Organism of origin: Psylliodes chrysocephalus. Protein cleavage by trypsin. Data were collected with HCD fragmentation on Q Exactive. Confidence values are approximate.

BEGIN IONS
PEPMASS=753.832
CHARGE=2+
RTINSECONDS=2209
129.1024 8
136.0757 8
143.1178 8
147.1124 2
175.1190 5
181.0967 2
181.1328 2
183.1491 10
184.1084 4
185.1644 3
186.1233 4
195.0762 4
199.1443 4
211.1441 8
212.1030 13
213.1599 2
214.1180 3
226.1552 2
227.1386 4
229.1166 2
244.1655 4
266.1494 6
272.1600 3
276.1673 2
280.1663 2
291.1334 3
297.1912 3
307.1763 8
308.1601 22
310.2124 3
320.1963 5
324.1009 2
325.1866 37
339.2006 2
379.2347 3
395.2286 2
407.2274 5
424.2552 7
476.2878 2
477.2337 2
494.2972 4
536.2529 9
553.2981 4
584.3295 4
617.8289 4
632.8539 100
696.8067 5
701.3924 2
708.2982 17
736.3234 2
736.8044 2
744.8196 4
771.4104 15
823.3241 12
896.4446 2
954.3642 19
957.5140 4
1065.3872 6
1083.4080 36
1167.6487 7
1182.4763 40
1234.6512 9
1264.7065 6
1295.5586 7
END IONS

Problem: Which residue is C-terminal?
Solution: Arginine, i.e. R.

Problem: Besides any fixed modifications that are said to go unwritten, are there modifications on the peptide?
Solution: The answer is no.

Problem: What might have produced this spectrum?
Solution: NPIVEMDGDEMTR (0.99)

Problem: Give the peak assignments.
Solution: 175.1190 [y1 +R] | 276.1673 [y2 +T] | 536.2529 [y4 +EM] | 708.2982 [y6 +GD] | 823.3241 [y7 +D] | 954.3642 [y8 +M] | 1083.4080 [y9 +E] | 1182.4763 [y10 +V] | 1295.5586 [y11 +I] | 696.8067 [y12++ +P] | 212.1030 [b2 +NP] | 325.1866 [b3 +I] | 424.2552 [b4 +V] | 553.2981 [b5 +E] | 195.0762 [b2-NH3] | 307.1763 [b3-H2O] | 308.1601 [b3-NH3] | 407.2274 [b4-NH3] | 184.1084 [a2] | 297.1912 [a3] | 744.8196 [prec-H2O++] | 183.1491 [int PI-CO] | 185.1644 [int IV-CO] | 211.1441 [int PI] | 213.1599 [int IV] | 229.1166 [int VE] | 310.2124 [int PIV]
Likely co-fragmented peptide: KLPPLSVPLGGTGNR/2 at m/z 753.44, with 771.4104 [y8] | 957.5140 [y10] | 1167.6487 [y12] | 1264.7065 [y13]